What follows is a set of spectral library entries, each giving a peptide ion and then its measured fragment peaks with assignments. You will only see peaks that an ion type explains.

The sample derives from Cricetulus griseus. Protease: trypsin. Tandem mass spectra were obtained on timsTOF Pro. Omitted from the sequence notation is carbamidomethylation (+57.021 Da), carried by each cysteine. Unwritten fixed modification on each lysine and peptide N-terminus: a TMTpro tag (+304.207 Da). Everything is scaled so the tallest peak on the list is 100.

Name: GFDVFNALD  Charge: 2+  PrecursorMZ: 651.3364
120.082 100 immonium F
247.125 4 y2
262.118 2 internal FN
481.311 1 a2
509.298 3 b2
624.331 58 b3
695.402 3 a4
723.400 64 b4
842.478 6 a5
870.470 17 b5
984.511 1 b6
Match confidence: very strong, 98%

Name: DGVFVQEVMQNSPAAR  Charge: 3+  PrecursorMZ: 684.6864
120.082 90 immonium F
397.217 8 y4-17
414.249 11 y4
477.260 13 b2
501.279 10 y5
548.342 25 a3
576.327 42 b3
607.292 5 y11-17^2
615.324 9 y6
695.401 10 a4
723.400 100 b4
726.362 13 y7-17
743.376 33 y7
822.466 28 b5
874.420 24 y8
973.495 16 y9
1102.548 12 y10
1230.610 3 y11
Match confidence: very strong, 99%

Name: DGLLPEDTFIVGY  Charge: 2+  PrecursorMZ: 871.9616
120.082 48 immonium F
136.078 5 immonium Y
157.098 2 internal VG
182.083 2 y1
217.082 3 internal DT
239.107 4 y2
420.242 1 b1
443.179 6 internal PEDT
477.264 2 b2
562.347 2 a3
590.248 3 internal PEDTF
590.346 14 b3
675.434 2 a4
703.332 3 internal PEDTFI
703.430 100 b4
800.490 1 b5
929.532 6 b6
1044.560 10 b7
1127.592 18 b8-18
1145.601 33 b8
1274.665 9 b9-18
1292.665 4 b9
Match confidence: very strong, 99%

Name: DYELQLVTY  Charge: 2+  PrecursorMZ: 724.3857
102.056 3 immonium E
136.076 18 immonium Y
182.082 8 y1
242.148 2 internal LQ
283.128 4 y2
420.241 5 b1
583.300 10 b2
684.353 5 a3
694.327 1 b3-18
712.345 100 b3
797.439 5 a4
825.431 62 b4
925.490 5 a5
953.489 54 b5
1066.574 10 b6
1266.698 1 b8
Match confidence: very strong, 99%